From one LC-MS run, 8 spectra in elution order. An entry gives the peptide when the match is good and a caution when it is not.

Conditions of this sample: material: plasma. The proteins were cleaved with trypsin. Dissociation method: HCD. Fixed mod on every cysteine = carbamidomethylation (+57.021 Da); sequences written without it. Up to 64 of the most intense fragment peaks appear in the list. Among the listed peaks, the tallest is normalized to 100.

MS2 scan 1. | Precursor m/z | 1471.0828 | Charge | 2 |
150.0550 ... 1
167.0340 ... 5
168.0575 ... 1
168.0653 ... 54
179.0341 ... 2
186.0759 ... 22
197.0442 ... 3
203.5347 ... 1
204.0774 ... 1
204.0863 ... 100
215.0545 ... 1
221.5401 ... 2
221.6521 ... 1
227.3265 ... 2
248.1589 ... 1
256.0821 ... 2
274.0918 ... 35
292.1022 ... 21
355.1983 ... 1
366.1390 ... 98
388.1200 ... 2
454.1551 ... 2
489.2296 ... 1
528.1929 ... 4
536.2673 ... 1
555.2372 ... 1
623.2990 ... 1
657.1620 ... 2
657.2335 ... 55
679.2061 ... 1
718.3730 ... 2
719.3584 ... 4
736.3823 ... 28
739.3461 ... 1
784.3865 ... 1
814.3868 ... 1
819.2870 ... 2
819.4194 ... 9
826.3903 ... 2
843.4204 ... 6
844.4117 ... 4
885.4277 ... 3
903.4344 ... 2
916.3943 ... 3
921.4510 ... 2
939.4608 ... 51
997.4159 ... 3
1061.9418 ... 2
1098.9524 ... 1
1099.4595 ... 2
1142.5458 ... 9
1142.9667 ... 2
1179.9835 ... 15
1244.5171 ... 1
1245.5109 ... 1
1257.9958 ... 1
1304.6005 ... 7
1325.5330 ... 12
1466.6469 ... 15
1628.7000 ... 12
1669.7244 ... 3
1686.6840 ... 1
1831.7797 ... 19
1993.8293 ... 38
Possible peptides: {"LSSN(HexNAc4Hex5NeuAc2)STK": 0.90}
Elemental formula: C113H189N15O74; Calculated mass: 2940.1487 Da; Bonds covered: 3 of 6; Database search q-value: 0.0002
Peak identities:
- oxonium HexNAc-2H2O, 168.07
- oxonium HexNAc-H2O, 186.08
- oxonium HexNAc, 204.09
- y2, 248.16
- oxonium NeuAc-H2O, 274.09
- oxonium NeuAc, 292.10
- oxonium HexHexNAc, 366.14
- b5, 489.23
- oxonium Hex2HexNAc, 528.19
- y5, 536.27
- y6, 623.30
- oxonium HexHexNAcNeuAc, 657.23
- Y0, 736.38
- Y1, 939.46
- Y2, 1142.55
- Y3, 1304.60
- Y4, 1466.65
- Y5, 1628.70

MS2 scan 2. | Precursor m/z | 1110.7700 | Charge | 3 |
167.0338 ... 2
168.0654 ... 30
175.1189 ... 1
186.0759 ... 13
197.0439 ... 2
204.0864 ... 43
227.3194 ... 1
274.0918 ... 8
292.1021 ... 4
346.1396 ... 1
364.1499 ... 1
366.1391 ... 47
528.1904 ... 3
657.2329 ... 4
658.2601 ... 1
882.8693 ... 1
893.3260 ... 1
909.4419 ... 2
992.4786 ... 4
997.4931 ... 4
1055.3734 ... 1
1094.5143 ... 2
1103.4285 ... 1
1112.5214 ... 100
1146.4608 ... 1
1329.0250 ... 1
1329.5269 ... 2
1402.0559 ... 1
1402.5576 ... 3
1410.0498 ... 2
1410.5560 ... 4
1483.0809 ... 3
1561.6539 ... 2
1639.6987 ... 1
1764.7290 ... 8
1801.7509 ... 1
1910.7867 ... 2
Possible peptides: not identified

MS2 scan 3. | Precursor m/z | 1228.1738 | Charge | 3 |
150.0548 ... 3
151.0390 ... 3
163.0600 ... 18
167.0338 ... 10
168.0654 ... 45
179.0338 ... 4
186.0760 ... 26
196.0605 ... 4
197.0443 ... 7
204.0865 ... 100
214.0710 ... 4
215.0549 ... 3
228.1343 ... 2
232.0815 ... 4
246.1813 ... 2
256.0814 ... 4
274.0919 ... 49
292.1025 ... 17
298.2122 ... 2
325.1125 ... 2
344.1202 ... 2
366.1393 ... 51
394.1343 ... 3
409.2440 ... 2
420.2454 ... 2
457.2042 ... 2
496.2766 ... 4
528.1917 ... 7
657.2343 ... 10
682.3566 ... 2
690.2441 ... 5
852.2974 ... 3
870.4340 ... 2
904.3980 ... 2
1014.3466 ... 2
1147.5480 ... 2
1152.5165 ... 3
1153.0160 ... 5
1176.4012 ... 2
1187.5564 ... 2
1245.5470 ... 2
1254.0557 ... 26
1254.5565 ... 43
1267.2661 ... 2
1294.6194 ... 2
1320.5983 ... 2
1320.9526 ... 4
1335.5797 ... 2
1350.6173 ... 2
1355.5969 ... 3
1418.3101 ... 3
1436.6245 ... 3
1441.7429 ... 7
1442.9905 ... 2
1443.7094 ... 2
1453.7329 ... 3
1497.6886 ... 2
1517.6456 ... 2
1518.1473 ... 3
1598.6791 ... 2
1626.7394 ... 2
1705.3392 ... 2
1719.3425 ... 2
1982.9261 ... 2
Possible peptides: {"INNDFNYEFYNSTWSYVK, glycosylated (about 1378 Da of glycan, composition uncertain)": 0.90}
Peak identities:
- oxonium HexNAc-2H2O, 168.07
- oxonium HexNAc-H2O, 186.08
- oxonium HexNAc, 204.09
- b2, 228.13
- y2, 246.18
- NND internal, 344.12
- oxonium HexHexNAc, 366.14
- y3, 409.24
- b4, 457.20
- y4, 496.28
- oxonium Hex2HexNAc, 528.19
- y5, 682.36
- y7, 870.43
- y9, 1147.55
- Y0++, 1152.52
- Y0++ isotope, 1153.02
- Y1++, 1254.06
- Y1++ isotope, 1254.56
- y10, 1294.62
- Y2++, 1355.60
- Y3++, 1436.62
- Y4++, 1517.65
- Y4++ isotope, 1518.15
- Y5++, 1598.68

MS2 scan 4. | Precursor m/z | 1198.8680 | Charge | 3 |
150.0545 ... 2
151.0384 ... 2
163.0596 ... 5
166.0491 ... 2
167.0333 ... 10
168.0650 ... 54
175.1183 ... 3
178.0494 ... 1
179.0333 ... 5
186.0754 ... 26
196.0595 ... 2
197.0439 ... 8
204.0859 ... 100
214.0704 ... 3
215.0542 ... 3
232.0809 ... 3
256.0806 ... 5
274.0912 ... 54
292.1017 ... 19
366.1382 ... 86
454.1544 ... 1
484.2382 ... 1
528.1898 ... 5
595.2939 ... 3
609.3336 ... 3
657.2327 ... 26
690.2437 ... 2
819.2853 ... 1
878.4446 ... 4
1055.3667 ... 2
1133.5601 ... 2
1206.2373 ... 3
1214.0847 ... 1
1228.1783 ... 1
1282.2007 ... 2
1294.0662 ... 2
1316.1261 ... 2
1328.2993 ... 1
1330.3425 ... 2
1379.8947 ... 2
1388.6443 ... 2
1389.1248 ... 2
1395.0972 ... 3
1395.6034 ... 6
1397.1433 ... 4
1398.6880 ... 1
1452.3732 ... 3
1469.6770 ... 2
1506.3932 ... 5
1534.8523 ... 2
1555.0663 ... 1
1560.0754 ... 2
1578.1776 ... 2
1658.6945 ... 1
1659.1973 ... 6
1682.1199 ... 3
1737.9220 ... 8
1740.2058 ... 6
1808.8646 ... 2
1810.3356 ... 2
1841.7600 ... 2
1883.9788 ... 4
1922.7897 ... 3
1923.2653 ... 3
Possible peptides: no reliable match

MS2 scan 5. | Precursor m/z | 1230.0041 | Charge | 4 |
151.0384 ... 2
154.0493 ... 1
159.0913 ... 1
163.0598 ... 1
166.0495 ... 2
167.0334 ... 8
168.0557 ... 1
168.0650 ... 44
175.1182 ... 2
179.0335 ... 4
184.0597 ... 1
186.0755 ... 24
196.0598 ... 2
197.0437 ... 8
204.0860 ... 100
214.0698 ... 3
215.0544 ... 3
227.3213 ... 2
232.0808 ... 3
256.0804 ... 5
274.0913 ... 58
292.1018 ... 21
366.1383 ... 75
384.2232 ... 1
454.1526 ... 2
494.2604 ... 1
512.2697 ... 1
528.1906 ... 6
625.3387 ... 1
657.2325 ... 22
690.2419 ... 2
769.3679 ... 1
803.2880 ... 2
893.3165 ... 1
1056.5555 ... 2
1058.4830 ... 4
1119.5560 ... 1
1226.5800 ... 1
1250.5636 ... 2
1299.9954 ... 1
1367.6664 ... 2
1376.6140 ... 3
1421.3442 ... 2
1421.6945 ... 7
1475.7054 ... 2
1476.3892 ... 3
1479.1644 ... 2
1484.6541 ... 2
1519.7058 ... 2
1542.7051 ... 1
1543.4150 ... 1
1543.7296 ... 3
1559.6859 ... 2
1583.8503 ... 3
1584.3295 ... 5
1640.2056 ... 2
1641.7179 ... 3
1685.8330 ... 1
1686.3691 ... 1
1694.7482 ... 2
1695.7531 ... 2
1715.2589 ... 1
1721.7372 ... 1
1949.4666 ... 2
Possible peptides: unknown

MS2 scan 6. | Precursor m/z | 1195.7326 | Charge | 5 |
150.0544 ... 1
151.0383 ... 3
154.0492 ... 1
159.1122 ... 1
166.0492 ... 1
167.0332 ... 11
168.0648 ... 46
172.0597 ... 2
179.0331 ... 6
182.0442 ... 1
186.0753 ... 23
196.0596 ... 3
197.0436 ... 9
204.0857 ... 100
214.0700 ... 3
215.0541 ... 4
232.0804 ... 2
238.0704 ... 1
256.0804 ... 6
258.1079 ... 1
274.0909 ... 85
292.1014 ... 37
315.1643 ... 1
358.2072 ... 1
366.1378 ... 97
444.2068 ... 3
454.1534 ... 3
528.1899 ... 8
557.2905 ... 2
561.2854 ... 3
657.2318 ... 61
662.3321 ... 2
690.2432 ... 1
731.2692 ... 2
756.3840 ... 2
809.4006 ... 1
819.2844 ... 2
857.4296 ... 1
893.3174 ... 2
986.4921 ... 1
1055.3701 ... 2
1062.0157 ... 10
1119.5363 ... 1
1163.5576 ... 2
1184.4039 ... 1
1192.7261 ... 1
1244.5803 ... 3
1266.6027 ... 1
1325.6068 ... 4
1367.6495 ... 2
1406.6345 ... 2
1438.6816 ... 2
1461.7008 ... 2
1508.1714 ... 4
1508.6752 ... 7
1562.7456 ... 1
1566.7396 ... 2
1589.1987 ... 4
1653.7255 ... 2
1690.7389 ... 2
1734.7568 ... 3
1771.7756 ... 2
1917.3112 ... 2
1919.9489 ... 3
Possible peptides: no reliable match

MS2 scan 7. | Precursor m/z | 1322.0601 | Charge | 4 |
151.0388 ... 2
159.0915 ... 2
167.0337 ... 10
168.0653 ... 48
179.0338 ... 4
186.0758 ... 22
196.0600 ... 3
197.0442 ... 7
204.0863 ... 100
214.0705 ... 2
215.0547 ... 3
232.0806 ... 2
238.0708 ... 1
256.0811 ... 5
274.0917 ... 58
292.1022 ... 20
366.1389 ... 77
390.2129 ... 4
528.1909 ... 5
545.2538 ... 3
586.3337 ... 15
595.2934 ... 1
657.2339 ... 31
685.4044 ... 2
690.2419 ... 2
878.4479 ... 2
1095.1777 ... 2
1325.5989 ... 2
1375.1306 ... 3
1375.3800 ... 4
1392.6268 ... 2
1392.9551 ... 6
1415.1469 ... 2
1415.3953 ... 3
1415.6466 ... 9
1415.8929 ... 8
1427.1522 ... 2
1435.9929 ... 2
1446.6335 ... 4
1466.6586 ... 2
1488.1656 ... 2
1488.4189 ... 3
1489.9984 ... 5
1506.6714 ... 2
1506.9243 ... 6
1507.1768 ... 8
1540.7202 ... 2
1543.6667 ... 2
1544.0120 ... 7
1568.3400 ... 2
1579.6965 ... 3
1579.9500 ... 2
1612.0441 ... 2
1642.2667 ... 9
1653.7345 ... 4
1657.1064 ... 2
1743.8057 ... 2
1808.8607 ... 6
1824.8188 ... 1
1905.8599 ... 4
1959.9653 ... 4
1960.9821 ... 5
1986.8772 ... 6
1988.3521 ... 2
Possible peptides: none found

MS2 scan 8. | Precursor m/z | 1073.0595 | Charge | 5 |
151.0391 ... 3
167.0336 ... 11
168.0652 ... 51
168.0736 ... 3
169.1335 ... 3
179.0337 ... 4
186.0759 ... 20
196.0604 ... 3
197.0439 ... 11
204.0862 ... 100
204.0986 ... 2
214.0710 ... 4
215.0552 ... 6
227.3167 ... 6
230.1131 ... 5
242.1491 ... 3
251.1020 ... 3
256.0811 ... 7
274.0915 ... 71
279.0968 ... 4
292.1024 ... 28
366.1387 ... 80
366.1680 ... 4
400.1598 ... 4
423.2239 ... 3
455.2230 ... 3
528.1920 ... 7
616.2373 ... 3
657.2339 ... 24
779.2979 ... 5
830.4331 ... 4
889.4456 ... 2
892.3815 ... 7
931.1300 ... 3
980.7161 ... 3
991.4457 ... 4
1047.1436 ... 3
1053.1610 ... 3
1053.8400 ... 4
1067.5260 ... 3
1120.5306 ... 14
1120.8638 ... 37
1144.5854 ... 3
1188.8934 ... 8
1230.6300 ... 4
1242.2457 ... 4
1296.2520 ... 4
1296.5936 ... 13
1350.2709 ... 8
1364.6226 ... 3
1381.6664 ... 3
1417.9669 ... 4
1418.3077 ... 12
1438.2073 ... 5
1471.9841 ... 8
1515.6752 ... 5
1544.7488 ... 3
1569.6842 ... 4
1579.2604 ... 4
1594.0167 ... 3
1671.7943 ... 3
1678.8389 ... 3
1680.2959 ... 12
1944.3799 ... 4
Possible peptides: {"DFHSEYIVSASN(HexNAc4Hex5NeuAc2)FTSQLSSQVEQFLHR": 0.90}
Elemental formula: C224H342N44O107; Calculated mass: 5360.2673 Da; Bonds covered: 7 of 26; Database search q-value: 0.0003
Peak identities:
- oxonium HexNAc-2H2O, 168.07
- oxonium HexNAc-H2O, 186.08
- oxonium HexNAc, 204.09
- QL internal, 242.15
- oxonium NeuAc-H2O, 274.09
- oxonium NeuAc, 292.10
- oxonium HexHexNAc, 366.14
- b3, 400.16
- oxonium Hex2HexNAc, 528.19
- b5, 616.24
- oxonium HexHexNAcNeuAc, 657.23
- b6, 779.30
- y14++, 830.43
- b7, 892.38
- b8, 991.45
- Y1+++, 1120.53
- Y1+++ isotope, 1120.86
- y10, 1230.63
- Y3+++, 1242.25
- Y4+++, 1296.25
- Y4+++ isotope, 1296.59
- Y5+++, 1350.27
- Y1++, 1680.30